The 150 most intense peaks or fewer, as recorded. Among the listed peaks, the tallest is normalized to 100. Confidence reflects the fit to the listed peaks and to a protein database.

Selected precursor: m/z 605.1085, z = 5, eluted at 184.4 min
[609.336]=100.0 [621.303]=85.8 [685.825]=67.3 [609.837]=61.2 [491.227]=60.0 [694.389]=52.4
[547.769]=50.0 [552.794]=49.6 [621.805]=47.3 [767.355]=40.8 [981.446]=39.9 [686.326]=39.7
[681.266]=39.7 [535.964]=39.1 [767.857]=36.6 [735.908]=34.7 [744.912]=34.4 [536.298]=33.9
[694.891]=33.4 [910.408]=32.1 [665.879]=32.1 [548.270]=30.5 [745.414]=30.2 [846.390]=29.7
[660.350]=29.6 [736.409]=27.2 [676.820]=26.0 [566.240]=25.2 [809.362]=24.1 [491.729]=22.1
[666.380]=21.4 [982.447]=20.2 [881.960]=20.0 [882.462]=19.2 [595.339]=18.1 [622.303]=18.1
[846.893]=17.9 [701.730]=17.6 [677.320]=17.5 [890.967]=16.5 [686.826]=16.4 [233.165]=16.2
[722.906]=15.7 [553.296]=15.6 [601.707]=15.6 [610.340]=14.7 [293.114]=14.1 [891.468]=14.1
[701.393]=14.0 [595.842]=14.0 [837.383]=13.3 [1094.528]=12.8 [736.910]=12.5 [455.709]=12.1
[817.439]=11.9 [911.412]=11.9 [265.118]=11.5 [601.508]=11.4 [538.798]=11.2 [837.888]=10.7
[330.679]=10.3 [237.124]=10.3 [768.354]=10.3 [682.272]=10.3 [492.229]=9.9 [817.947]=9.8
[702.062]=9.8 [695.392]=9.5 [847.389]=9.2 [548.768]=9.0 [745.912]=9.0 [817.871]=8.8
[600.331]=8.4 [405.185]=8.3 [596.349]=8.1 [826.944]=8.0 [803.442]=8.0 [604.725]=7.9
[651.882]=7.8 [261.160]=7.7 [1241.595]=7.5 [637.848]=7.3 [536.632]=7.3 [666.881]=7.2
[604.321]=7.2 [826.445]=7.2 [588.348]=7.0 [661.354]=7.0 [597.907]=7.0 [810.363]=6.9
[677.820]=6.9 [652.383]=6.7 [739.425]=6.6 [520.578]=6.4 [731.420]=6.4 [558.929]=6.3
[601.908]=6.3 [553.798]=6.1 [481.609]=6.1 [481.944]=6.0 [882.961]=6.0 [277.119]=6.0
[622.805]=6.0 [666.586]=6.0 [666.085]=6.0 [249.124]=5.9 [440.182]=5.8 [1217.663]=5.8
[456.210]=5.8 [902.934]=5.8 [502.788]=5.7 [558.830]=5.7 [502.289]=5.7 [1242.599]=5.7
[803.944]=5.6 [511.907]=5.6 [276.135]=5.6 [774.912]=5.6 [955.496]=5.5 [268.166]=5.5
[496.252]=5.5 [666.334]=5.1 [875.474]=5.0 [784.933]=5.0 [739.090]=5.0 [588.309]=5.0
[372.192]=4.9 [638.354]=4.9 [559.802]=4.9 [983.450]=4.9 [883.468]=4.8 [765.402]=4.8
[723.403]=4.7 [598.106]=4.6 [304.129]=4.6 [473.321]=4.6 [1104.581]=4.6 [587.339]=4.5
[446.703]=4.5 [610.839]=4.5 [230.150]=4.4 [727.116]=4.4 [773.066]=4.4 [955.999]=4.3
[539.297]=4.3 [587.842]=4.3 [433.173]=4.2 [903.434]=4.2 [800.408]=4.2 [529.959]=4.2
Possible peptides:
1) VDKHERPELLLGTYEFLATKDYC[Nethylmaleimide]R (confidence 99%)
Calculated mass: 3020.5066 Da | Mass error: -0.2 ppm | Intensity explained: 79% | Backbone bonds with an ion: 15 of 23 | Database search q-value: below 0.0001 | Organism: Drosophila melanogaster | Precursor neutral mass: 3020.506 Da | Stretches of unproven order: V1-R6, P7-E8, Y22-R24
Fragment matches: y3 (566.240), y4 (681.266), y5 (809.362), y5^2+ (405.185), y6 (910.408), y6^2+ (455.709), y7 (981.446), y7^2+ (491.227), y8 (1094.528), y8^2+ (547.769), y9 (1241.595), y9^2+ (621.303), y10^2+ (685.825), y11^2+ (767.355), y11^3+ (511.907), y13^2+ (846.390), y14^2+ (902.934), b6 (765.402), b8^2+ (496.252), b9 (1104.581), b9^2+ (552.794), b10 (1217.663), b10^2+ (609.336), b11^2+ (665.879), b12^2+ (694.389), b13^2+ (744.912), b14^2+ (826.445), b15^2+ (890.967), y6-H2O^2+ (446.703), y10-H2O^2+ (676.820), y13-H2O^2+ (837.383), b10-H2O^2+ (600.331), b13-H2O^2+ (735.908), b14-H2O^2+ (817.439), b15-H2O^2+ (881.960), b16-H2O^2+ (955.496), p-H2O^5+ (601.508), p-NH3^5+ (601.707), TK internal (230.150), FL-CO internal (233.165), TY-CO internal (237.124), EF-CO internal (249.124), FL internal (261.160), TY internal (265.118), EF internal (277.119), YE internal (293.114), YEF internal (440.182), y6^2+ iso1 (456.210), y7^2+ iso1 (491.729), y7^2+ iso2 (492.229), y8^2+ iso1 (548.270), y8^2+ iso2 (548.768), b9^2+ iso1 (553.296), b9^2+ iso2 (553.798), p-NH3^5+ iso1 (601.908), b10^2+ iso1 (609.837), b10^2+ iso2 (610.340), b10^2+ iso3 (610.839), y9^2+ iso1 (621.805), y9^2+ iso2 (622.303), y9^2+ iso3 (622.805), b11^2+ iso1 (666.380), b11^2+ iso2 (666.881), y10-H2O^2+ iso1 (677.320), y10-H2O^2+ iso2 (677.820), y4 iso1 (682.272), y10^2+ iso1 (686.326), y10^2+ iso2 (686.826), b12^2+ iso1 (694.891), b12^2+ iso2 (695.392), b13-H2O^2+ iso1 (736.409), b13-H2O^2+ iso2 (736.910), b13^2+ iso1 (745.414), b13^2+ iso2 (745.912), y11^2+ iso1 (767.857), y11^2+ iso2 (768.354), y5 iso1 (810.363), b14-H2O^2+ iso1 (817.947), b14^2+ iso1 (826.944), y13-H2O^2+ iso1 (837.888), y13^2+ iso1 (846.893), y13^2+ iso2 (847.389), b15-H2O^2+ iso1 (882.462), b15-H2O^2+ iso2 (882.961), b15-H2O^2+ iso3 (883.468), b15^2+ iso1 (891.468), y14^2+ iso1 (903.434), y6 iso1 (911.412), b16-H2O^2+ iso1 (955.999), y7 iso1 (982.447), y7 iso2 (983.450), y9 iso1 (1242.599)

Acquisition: Sample organism: Drosophila melanogaster. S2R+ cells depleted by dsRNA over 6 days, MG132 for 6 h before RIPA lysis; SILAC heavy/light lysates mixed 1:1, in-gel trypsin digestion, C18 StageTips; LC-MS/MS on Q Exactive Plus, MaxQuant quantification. Conditions of this sample: strain: S2R+; material: cells; genotype: control knockdown (lacZ dsRNA). The protease used was trypsin. These are HCD spectra acquired on Q Exactive Plus.